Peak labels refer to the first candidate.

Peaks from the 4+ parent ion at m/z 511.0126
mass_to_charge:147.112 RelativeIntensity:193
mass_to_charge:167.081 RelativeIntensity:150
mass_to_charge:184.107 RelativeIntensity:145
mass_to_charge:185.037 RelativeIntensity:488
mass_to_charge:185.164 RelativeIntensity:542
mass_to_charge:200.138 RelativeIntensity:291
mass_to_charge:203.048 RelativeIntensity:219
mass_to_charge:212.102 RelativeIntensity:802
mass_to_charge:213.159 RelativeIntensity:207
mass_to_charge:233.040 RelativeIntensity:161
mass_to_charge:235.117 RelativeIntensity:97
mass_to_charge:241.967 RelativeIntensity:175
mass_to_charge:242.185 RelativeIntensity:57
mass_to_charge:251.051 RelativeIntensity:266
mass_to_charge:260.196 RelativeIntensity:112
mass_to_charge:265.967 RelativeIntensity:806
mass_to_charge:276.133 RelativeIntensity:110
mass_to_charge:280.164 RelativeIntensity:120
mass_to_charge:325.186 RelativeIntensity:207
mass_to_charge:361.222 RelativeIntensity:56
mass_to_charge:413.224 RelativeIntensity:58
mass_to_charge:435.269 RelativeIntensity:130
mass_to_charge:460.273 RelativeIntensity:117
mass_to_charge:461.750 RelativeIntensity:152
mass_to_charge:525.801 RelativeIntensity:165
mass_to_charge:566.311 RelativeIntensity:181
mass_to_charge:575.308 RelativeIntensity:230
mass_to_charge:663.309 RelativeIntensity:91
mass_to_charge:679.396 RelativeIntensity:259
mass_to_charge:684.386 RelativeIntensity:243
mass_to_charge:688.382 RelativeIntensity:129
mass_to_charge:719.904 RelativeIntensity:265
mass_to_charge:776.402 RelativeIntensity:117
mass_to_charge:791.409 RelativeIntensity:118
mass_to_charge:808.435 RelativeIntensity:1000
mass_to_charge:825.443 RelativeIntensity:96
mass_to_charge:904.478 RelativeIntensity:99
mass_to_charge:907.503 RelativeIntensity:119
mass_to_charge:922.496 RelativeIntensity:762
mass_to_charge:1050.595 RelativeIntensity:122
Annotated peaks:
147.112,y1 +K
260.196,y2 +L
460.273,y4 +EA
575.308,y5 +D
688.382,y6 +I
825.443,y7 +H
413.224,y7²⁺
922.496,y8 +P
461.750,y8²⁺
1050.595,y9 +K
525.801,y9²⁺
684.386,y12²⁺ +GFI
719.904,y13²⁺ +A
242.185,y2-H2O
904.478,y8-H2O
251.051,a2
184.107,internal PN-CO
212.102,internal PN
235.117,internal PH
276.133,internal AGF
325.186,internal PNI
663.309,internal PHIDEA
Best match: EC[+45.9877]PNIAGFIKPHIDEALK
Conf.: 99%
Theoretical neutral mass: 2040.0173 Da
Intensity explained: 47%
Protein match: Reticulon-like protein 1 (RTN1, Q04947)
Organism: Saccharomyces cerevisiae
Precursor neutral mass: 2040.021 Da
Residues whose order the peaks leave open: E1-I5, G7-I9, E15-A16

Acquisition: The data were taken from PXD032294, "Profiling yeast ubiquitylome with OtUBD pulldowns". In terms of species, the sample is from Saccharomyces cerevisiae. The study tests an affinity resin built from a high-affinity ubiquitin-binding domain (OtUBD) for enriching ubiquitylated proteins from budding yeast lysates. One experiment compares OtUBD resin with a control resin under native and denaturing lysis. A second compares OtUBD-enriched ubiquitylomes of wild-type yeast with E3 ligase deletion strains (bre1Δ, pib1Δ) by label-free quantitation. Proteins were subjected to digestion with trypsin. Mass spectrometer used: Q Exactive.